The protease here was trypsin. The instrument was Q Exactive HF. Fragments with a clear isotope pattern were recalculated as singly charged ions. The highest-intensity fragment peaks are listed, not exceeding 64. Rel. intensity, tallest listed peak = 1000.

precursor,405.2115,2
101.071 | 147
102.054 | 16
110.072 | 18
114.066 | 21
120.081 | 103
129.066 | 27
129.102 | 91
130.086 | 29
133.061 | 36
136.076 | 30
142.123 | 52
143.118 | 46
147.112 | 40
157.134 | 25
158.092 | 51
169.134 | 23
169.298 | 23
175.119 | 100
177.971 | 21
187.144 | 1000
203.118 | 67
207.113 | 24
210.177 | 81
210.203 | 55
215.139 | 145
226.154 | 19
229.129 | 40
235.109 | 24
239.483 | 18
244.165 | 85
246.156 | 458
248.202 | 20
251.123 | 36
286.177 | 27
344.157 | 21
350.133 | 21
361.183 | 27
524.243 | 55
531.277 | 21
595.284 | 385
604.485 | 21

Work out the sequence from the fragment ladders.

With m/z 405.2115 and charge 2+, the precursor has a neutral mass of 808.408 Da.

Take water plus a proton (19.018) as the start and read the y series from the C-terminus:
y1 175.119: +156.101 = R
y2 246.156: +71.037 = A
y3 361.183: +115.027 = D
y4 524.243: +163.060 = Y
y5 595.284: +71.041 = A
MH+ exceeds the last y ion by 214.13, corresponding to a gap (could be L/I + T, in either order)

Start at 1.007 (a proton) and follow the b series from the N-terminus:
b2 215.139: +214.132 = a gap (could be L/I + T, in either order)
b3 286.177: +71.038 = A

So far the sequence reads {214.132}AYDAR, with masses in place of the unread parts.

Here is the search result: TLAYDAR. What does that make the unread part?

TL weighs 214.132, for the gap of 214.132.
Total: 808.408 Da calculated, 808.408 Da from the precursor.

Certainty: confident
Ions assigned: 136.08: immonium Y; 158.09: y1-NH3; 175.12: y1; 187.14: a2; 207.11: internal AY-CO; 215.14: b2; 229.13: y2-NH3; 235.11: internal AY; 246.16: y2; 286.18: b3; 344.16: y3-NH3; 350.13: internal AYD; 361.18: y3; 524.24: y4; 595.28: y5